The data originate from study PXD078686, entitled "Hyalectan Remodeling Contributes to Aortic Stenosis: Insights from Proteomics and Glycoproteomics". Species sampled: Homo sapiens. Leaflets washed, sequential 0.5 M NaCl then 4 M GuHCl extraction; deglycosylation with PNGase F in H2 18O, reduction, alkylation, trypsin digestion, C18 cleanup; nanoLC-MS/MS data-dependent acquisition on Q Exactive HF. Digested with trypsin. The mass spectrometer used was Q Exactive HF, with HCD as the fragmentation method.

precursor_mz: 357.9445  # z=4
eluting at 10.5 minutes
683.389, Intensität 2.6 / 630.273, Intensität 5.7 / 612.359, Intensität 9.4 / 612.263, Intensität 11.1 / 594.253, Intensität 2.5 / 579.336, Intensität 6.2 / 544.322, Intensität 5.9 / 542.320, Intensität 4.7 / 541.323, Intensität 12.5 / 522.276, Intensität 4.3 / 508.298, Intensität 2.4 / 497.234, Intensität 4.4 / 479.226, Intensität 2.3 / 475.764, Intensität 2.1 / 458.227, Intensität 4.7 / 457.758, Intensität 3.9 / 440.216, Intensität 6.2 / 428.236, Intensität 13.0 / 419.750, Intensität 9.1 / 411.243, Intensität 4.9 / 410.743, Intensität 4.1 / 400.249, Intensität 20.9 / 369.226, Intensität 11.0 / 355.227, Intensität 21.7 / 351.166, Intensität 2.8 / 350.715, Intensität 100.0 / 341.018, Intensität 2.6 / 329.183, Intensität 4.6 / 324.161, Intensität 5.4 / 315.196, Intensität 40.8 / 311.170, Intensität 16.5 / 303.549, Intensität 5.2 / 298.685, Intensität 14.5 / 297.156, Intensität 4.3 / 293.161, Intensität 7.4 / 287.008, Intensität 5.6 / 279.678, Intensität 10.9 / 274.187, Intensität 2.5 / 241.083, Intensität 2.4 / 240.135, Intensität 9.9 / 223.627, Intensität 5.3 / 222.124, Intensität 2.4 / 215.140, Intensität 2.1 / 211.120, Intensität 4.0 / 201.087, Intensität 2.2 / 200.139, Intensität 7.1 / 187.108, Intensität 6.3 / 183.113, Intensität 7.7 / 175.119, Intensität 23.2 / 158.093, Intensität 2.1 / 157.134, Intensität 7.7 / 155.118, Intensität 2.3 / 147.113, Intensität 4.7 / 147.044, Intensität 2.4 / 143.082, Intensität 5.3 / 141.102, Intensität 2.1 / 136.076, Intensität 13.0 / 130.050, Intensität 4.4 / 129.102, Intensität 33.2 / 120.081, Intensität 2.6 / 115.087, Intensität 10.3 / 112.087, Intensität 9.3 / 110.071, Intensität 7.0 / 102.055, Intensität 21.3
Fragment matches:
m/z 175.119: y1 +R
m/z 279.678: y4²⁺ +LNR
m/z 315.196: y5²⁺ +A
m/z 350.715: y6²⁺ +A
m/z 400.249: y7²⁺ +V
m/z 457.758: y8²⁺ +D
m/z 329.183: b3 +EKA
m/z 458.227: b4 +E
m/z 630.273: b6 +GD
m/z 158.093: y1-NH3
m/z 428.236: y3-NH3
m/z 541.323: y4-NH3
m/z 612.359: y5-NH3
m/z 683.389: y6-NH3
m/z 240.135: b2-H2O
m/z 311.170: b3-H2O
m/z 440.216: b4-H2O
m/z 497.234: b5-H2O
m/z 612.263: b6-H2O
m/z 102.055: a1
m/z 115.087: AA-CO internal
m/z 143.082: AA internal
m/z 200.139: KA internal
m/z 201.087: AE internal
m/z 112.087: immonium R-NH3
Assignment: EKAEGDVAALNRR
Certainty: very high, 99%
PTMs: none
Elemental formula: C58H101N21O21
Calculated mass: 1427.7481 Da
Mass error: +0.6 ppm
Protein match: Tropomyosin alpha-4 chain (TPM4, P67936)
Protein positions: 43-55
Measured neutral mass: 1427.749 Da